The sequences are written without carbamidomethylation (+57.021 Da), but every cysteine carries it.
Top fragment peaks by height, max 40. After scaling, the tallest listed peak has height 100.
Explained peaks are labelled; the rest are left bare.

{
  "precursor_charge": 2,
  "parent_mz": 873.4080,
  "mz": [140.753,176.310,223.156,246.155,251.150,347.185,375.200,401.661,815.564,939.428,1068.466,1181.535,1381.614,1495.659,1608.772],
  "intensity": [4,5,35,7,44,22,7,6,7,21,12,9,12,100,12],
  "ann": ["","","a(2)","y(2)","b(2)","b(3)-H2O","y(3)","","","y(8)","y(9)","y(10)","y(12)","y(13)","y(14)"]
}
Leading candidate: HLNAELESYQADEAR
Probability: 99%
Other candidates: none
Mods: none | Molecular formula: C73H112N22O28 | Calculated mass: 1744.8016 Da | Share of listed intensity explained: 93% | Bonds covered: 8 of 14 | Organism: Trichoplusia ni

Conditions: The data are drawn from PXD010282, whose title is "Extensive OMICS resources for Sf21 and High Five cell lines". Species listed for the study: Spodoptera frugiperda and Trichoplusia ni. Sample details: strain: High Five; material: cells; extract: tryptic peptides, high pH reversed-phase prefractionated; method: MaxQuant Andromeda peak list, HCD FTMS. Enzyme: trypsin. Multiply charged fragments may be listed at their singly charged m/z, since the data were charge-deconvoluted.